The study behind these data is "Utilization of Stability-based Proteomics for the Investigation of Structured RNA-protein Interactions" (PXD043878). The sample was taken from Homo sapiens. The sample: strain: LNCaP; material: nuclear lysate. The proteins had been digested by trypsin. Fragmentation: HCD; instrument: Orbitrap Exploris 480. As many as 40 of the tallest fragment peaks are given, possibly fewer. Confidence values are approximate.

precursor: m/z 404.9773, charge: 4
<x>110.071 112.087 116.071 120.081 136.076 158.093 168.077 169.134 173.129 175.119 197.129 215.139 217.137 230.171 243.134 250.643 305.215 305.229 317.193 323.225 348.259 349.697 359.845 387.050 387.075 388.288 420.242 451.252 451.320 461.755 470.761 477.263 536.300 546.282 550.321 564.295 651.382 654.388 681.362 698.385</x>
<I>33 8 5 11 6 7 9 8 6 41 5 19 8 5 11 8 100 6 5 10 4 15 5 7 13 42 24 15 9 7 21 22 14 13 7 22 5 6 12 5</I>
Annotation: immonium H = 110.071, immonium R-NH3 = 112.087, y1-NH3+ = 158.093, y1+ = 175.119, LE-CO internal = 215.139, LE internal = 243.134, intact tag = 305.215, y5++ = 349.697, b1+ = 420.242, y3-NH3+ = 451.252, y7-H2O++ = 461.755, y7++ = 470.761, b2+ = 477.263, a3+ = 536.300, b3-H2O+ = 546.282, y4-NH3+ = 550.321, b3+ = 564.295, y5-NH3+ = 681.362, y5+ = 698.385
Candidate: [TMTpro]-DGSLELMVHRR (high, 99%)
Formula: C62[13C]7H118N20[15N]2O20S
Mass error: +0.7 ppm
Share of listed intensity explained: 68%
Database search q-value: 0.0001
Protein match: Lysosomal alpha-mannosidase (MAN2B1, O00754)
Protein positions: 806-816
Taxon: Homo sapiens
Precursor neutral mass: 1615.880 Da
Residues the ladder does not order: E5-L6, M7-R10